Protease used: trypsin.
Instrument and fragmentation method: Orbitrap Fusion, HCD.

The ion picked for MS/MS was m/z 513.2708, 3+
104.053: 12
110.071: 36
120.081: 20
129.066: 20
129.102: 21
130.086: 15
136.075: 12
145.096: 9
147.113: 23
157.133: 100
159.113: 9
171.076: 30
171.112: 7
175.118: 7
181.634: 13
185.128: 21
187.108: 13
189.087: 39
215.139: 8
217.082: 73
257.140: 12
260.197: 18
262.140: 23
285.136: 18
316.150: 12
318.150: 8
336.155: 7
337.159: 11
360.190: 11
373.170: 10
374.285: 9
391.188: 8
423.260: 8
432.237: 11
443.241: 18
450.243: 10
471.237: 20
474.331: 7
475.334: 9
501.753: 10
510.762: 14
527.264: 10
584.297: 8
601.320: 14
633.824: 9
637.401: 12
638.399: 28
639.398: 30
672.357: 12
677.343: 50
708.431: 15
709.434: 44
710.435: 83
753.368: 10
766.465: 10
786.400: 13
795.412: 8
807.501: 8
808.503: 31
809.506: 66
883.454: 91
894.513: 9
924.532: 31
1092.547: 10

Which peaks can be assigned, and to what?
a2 at 157.133, y8 at 883.454, y12²⁺ at 677.343, Imm-H at 110.071, y1 at 147.113, y2 at 262.140, b2 at 185.128, y1-H2O at 129.102, Imm-F at 120.081, internal SVFH at 471.237, y1-NH3 at 130.086, y5 at 601.320, y9²⁺ at 510.762, y7 at 786.400, y6 at 672.357, y9-H2O²⁺ at 501.753, y3-H2O at 373.170, y11²⁺ at 633.824, y10²⁺ at 584.297, y3 at 391.188

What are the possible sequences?
ALSVFHPNAPIEDK
Match confidence: very strong